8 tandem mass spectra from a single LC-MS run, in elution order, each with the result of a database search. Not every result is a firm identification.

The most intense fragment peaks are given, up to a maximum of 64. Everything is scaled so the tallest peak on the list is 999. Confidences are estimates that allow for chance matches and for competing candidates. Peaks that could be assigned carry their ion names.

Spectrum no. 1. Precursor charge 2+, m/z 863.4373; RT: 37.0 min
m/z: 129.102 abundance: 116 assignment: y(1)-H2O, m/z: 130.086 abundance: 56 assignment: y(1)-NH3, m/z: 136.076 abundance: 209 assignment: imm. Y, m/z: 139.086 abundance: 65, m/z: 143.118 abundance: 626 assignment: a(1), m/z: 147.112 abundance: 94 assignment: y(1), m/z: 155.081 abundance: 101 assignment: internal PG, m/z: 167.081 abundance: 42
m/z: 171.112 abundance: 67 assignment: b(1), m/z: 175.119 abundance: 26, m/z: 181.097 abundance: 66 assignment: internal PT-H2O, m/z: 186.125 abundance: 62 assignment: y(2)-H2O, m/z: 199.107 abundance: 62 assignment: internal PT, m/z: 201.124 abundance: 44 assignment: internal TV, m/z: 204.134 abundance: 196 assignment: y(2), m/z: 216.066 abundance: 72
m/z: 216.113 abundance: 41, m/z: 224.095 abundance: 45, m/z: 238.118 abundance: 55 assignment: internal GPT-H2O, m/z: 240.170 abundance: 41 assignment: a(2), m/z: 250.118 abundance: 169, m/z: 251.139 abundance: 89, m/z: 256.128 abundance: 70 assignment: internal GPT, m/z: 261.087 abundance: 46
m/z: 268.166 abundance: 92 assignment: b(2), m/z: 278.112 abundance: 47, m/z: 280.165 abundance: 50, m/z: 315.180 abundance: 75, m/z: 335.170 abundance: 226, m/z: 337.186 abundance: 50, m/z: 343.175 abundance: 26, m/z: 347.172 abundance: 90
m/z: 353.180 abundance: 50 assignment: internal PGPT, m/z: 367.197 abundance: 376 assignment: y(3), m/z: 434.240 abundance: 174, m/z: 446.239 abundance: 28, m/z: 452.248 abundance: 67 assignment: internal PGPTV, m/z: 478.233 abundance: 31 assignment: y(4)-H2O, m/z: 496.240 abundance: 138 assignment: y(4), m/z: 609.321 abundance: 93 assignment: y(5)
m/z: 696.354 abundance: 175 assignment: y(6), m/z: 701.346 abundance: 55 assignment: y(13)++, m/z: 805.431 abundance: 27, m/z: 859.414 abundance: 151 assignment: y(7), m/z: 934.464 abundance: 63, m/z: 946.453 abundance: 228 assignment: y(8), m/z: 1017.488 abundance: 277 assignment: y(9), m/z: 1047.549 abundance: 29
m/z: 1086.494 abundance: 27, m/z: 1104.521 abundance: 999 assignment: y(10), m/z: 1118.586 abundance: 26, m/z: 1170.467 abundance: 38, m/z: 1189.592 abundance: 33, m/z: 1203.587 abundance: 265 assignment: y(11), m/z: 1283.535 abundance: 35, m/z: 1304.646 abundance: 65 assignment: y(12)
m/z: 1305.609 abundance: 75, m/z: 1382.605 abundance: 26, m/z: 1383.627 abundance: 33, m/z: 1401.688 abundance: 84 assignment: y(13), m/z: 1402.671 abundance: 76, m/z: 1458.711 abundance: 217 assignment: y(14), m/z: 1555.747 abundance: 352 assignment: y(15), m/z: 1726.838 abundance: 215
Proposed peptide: [Carbamidomethyl]-LPGPTVSASYSLEYGK
Estimated confidence: 80%
Next best: none found

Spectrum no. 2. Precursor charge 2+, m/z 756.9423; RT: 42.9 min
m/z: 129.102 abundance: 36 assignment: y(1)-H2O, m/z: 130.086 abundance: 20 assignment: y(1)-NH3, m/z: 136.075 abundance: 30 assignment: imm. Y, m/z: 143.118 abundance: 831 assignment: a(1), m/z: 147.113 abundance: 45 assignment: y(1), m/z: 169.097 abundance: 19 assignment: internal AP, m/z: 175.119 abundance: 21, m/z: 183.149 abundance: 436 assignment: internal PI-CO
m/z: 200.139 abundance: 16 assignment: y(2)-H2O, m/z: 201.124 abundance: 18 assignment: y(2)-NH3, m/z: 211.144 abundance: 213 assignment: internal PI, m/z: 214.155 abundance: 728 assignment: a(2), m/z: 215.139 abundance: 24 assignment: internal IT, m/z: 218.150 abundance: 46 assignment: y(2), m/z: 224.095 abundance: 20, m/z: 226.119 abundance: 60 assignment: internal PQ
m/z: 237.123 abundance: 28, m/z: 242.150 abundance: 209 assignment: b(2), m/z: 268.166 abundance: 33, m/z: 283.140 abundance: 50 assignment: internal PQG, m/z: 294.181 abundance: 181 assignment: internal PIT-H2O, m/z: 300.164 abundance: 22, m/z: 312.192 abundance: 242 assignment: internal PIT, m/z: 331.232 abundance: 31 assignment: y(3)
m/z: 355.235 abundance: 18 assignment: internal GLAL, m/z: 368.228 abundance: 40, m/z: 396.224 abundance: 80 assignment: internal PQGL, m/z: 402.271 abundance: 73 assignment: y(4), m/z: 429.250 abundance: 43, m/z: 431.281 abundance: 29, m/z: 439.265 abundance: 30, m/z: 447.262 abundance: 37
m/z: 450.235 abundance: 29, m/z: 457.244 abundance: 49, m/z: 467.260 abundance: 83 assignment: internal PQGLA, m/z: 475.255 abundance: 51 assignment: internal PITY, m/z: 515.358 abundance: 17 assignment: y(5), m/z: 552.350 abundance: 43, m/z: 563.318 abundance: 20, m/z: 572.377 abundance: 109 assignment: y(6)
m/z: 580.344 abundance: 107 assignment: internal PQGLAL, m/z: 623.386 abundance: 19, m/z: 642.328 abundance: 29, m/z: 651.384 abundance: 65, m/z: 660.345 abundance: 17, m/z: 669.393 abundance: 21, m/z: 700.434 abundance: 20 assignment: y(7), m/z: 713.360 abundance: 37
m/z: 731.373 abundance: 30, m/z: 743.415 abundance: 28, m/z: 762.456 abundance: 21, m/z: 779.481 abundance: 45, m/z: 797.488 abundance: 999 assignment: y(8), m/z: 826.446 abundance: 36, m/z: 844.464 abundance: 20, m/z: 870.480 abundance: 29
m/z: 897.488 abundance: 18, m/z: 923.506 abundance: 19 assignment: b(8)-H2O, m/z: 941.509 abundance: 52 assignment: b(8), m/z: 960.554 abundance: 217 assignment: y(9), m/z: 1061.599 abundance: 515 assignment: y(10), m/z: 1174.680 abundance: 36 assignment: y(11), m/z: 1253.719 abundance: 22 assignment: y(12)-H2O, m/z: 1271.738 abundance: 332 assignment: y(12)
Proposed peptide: [Carbamidomethyl]-LAPITYPQGLALAK
Estimated confidence: 70%
Next best: none found

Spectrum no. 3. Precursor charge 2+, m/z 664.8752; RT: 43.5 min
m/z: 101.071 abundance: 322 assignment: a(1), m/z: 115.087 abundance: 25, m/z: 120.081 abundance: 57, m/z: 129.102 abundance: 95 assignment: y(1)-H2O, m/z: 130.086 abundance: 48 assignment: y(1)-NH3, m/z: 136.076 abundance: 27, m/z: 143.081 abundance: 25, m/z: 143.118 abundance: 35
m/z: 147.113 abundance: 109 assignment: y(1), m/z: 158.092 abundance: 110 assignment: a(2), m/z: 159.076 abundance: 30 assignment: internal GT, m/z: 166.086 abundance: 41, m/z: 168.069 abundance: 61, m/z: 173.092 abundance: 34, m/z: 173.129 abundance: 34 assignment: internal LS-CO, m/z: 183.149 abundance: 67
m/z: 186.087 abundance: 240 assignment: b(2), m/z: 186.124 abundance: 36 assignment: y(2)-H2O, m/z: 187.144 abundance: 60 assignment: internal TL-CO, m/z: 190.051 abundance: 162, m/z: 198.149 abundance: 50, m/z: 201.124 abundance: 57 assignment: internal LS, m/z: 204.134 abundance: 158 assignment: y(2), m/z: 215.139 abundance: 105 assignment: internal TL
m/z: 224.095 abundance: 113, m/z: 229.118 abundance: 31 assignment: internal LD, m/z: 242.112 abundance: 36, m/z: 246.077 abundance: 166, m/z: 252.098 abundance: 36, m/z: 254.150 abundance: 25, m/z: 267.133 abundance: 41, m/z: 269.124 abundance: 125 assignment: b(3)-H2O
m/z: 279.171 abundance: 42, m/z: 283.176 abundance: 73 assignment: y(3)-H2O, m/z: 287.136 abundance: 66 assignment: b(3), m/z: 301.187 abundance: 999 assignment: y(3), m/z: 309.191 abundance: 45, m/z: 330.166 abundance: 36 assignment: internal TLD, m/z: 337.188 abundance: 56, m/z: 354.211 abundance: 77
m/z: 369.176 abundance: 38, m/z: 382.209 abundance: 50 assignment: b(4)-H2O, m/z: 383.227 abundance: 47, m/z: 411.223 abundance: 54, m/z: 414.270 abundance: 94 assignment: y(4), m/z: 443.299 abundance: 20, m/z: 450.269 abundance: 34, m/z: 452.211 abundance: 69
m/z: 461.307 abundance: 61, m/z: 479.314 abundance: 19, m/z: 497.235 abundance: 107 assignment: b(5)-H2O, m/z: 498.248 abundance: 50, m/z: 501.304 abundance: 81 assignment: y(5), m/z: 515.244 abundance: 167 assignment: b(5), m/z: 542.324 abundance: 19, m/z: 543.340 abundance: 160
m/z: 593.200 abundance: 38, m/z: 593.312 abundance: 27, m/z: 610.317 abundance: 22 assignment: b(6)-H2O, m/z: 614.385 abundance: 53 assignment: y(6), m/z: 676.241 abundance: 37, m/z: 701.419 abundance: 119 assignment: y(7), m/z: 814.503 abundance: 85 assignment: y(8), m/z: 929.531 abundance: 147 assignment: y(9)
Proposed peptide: [Carbamidomethyl]-AGTLDLSLSLPGK
Estimated confidence: 70%
Next best: none found

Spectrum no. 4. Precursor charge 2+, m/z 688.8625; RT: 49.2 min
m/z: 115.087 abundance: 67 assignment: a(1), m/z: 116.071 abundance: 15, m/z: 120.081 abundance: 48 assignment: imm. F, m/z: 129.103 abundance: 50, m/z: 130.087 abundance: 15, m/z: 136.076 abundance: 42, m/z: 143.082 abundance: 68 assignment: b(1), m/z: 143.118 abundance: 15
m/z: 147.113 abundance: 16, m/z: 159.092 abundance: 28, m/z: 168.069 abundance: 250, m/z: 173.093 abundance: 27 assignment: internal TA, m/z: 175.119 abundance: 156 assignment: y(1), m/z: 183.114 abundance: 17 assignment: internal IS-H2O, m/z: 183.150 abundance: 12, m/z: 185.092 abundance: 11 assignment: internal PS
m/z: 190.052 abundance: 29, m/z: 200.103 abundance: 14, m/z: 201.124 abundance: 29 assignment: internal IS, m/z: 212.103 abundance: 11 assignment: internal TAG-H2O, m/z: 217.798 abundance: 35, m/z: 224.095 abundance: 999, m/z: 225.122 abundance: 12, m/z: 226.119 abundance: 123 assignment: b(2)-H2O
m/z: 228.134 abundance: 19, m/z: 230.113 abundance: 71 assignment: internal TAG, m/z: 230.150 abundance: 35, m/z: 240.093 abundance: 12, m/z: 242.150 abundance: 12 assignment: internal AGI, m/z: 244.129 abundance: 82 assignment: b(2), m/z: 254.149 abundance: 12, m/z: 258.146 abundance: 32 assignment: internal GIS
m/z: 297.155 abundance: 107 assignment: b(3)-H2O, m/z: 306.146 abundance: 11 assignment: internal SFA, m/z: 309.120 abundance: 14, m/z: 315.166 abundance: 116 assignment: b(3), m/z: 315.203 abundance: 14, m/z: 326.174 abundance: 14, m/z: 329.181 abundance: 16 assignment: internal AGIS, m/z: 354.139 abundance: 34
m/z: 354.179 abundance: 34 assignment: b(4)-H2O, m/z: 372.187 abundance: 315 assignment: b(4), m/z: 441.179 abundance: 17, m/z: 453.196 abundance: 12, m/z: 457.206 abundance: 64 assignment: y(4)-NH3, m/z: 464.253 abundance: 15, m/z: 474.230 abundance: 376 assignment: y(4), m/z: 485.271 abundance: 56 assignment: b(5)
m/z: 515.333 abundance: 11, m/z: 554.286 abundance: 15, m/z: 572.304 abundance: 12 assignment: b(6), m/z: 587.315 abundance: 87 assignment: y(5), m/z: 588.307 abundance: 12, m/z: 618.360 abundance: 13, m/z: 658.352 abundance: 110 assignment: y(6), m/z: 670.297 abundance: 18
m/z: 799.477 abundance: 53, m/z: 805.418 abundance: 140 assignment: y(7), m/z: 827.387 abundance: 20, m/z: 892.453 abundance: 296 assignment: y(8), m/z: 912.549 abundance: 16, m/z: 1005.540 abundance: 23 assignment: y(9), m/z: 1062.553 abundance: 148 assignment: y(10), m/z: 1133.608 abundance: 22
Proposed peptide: [Carbamyl]-VTAGISFAIPSDR
Estimated confidence: 90%
Next best: none found

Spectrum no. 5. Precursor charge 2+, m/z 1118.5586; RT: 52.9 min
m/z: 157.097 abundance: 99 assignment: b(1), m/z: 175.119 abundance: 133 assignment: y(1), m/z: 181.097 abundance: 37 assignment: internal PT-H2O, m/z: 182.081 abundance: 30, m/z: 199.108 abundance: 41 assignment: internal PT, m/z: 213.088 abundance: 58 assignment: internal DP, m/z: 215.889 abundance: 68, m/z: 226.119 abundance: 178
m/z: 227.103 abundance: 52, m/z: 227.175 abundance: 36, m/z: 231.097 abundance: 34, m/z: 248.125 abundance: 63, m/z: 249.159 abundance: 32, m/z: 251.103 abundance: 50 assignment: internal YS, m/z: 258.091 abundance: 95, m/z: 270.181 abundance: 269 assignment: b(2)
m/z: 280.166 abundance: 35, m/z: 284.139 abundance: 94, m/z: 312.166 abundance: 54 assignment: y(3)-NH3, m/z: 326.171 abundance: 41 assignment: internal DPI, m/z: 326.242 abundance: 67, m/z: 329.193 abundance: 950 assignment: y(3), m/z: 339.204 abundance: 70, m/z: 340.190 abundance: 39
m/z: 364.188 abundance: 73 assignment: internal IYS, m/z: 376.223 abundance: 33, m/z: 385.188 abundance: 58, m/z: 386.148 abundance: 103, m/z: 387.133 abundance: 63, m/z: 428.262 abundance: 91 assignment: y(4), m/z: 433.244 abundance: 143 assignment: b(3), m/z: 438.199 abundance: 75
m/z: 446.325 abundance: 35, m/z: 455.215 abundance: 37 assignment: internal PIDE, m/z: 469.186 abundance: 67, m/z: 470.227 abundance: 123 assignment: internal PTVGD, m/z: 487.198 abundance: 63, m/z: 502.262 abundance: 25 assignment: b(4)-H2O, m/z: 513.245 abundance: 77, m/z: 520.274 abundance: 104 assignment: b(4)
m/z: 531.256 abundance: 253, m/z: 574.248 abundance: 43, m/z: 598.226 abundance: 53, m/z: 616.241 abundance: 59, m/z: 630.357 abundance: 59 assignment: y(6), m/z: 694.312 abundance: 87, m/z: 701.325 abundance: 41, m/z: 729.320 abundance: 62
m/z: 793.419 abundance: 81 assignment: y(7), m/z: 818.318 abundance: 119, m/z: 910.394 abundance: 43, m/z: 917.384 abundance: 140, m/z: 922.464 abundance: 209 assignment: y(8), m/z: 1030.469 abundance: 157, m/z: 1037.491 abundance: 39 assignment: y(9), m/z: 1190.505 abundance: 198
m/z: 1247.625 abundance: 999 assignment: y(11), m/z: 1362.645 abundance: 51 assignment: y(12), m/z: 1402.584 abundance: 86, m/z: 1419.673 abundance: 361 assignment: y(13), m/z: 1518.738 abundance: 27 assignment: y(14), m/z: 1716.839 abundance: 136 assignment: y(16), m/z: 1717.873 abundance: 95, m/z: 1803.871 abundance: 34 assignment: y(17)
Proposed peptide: [Carbamyl]-IIYSPTVGDPIDEYTTVPGR
Estimated confidence: 90%
Next best: none found

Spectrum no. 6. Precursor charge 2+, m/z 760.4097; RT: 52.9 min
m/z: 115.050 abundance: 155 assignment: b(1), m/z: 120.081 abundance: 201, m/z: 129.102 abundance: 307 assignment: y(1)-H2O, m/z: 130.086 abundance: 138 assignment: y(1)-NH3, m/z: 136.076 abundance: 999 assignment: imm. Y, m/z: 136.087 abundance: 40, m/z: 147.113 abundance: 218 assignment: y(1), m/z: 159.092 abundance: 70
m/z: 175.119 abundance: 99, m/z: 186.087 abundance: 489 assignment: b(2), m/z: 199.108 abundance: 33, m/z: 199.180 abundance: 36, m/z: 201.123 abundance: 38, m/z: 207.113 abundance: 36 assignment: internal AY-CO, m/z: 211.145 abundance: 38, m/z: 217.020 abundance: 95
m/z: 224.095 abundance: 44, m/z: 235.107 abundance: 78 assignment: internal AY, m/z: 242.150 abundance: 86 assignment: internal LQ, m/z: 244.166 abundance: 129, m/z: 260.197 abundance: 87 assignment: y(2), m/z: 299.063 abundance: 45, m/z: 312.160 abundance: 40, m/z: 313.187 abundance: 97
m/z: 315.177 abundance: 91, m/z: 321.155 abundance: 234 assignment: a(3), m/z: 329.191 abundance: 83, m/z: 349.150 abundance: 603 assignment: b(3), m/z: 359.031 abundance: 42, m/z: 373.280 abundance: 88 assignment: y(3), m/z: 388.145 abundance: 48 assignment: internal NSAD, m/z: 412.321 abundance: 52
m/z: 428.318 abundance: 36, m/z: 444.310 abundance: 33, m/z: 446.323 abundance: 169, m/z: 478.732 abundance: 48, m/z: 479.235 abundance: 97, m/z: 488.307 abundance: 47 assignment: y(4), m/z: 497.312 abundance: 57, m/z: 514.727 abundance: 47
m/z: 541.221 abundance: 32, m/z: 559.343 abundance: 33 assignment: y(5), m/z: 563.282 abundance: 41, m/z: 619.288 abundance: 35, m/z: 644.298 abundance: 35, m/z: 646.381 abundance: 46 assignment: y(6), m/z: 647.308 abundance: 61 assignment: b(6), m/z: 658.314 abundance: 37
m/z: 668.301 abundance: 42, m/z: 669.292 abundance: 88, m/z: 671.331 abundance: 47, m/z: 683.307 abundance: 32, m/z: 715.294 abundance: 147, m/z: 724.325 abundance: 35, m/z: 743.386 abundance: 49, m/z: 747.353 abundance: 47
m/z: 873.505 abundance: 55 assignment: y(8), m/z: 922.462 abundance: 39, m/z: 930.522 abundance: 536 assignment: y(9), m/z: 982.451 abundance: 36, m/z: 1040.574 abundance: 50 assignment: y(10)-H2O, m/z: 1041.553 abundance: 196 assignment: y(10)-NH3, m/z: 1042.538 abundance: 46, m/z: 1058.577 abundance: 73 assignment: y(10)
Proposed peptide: [Carbamyl]-AAYLQGLNSADLLK
Estimated confidence: 90%
Next best: none found

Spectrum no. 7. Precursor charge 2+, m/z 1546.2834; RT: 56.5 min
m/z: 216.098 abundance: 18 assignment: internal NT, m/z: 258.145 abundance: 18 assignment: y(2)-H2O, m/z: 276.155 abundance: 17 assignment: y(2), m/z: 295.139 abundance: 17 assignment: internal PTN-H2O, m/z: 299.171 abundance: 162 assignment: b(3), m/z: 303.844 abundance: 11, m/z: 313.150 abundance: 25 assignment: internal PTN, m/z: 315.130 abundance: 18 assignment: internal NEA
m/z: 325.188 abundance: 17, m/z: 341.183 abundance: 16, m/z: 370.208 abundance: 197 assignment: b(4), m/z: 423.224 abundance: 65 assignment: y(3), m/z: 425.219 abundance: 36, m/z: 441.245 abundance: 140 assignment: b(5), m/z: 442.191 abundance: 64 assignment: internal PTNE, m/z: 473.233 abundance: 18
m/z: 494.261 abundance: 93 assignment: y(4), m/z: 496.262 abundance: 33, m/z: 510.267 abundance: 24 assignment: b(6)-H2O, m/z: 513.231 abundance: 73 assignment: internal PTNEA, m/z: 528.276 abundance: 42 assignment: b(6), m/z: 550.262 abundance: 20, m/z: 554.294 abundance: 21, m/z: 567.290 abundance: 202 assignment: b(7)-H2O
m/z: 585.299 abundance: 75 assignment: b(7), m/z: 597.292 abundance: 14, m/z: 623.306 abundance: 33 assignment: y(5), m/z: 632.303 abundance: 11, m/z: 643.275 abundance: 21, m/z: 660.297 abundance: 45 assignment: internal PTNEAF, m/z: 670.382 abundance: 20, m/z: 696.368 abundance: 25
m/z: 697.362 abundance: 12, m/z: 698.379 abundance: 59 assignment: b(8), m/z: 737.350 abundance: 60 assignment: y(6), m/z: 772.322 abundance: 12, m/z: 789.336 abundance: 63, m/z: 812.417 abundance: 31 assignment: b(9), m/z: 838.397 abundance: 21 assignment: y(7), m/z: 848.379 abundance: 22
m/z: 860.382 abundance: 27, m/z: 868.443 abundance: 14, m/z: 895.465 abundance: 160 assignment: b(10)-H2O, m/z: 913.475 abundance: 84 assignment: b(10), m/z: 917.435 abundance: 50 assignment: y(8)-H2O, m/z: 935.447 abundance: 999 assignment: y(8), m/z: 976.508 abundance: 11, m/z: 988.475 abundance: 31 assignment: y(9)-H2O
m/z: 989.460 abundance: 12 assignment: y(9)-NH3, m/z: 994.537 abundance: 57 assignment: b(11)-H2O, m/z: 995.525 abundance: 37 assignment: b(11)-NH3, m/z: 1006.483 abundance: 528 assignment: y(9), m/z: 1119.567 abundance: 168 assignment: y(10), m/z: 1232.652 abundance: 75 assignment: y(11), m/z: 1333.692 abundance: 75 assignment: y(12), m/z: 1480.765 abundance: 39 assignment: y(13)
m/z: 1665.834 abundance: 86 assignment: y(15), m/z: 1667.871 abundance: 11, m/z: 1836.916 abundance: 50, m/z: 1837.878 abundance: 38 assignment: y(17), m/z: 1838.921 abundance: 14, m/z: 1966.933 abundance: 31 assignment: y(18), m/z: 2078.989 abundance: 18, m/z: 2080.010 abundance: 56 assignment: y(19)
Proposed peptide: [Carbamidomethyl]-AAVAASGLNTVLEGDGQFTLLAPTNEAFEK
Estimated confidence: 75%
Next best: none found

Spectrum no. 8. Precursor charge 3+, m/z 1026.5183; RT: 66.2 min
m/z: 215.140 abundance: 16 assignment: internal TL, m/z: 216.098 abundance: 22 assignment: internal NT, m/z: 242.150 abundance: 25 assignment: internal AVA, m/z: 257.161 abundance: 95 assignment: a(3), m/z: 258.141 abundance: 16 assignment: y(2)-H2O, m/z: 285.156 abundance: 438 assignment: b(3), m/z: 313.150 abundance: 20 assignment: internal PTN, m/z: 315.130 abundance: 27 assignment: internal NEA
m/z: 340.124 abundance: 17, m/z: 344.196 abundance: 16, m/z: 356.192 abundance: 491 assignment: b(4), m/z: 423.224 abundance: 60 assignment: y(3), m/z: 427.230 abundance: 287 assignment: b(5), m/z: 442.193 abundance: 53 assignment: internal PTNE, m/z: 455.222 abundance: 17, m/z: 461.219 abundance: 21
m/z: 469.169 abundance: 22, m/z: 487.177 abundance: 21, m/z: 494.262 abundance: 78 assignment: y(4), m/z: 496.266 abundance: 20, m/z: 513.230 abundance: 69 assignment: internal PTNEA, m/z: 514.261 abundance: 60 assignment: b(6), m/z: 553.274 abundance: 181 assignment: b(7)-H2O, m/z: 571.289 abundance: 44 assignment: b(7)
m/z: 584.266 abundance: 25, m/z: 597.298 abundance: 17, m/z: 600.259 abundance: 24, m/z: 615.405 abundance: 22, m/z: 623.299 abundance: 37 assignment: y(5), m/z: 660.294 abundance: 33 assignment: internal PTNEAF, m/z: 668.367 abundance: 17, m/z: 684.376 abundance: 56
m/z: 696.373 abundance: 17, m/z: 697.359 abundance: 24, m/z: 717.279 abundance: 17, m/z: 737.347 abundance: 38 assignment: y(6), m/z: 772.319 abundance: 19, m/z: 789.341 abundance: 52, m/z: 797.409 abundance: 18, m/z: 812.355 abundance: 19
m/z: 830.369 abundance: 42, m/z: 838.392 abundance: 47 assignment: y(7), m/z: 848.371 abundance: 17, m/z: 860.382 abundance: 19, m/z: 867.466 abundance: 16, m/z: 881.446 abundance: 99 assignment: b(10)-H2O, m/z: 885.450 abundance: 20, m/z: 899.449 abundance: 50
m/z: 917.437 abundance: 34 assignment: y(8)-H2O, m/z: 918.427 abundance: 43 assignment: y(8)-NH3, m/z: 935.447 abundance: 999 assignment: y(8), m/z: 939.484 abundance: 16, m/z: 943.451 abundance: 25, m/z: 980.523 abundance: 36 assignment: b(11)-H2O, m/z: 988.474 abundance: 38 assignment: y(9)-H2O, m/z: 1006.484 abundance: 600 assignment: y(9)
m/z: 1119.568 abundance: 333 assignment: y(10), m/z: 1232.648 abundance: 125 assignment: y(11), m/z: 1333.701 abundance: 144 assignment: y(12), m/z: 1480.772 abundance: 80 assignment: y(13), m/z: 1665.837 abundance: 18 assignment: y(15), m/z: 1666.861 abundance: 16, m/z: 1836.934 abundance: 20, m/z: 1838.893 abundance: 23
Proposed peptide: [Carbamyl]-AAVAASGLNTVLEGDGQFTLLAPTNEAFEK
Estimated confidence: 90%
Next best: none found

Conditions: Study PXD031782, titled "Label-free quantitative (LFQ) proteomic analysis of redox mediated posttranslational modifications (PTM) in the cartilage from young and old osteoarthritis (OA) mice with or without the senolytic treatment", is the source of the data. Source species: Mus musculus. The sample: strain: C57BL/6; material: knee joint cartilage; health: osteoarthritis (anterior cruciate ligament transection). Proteolysis was carried out with trypsin. Acquired on Q Exactive HF.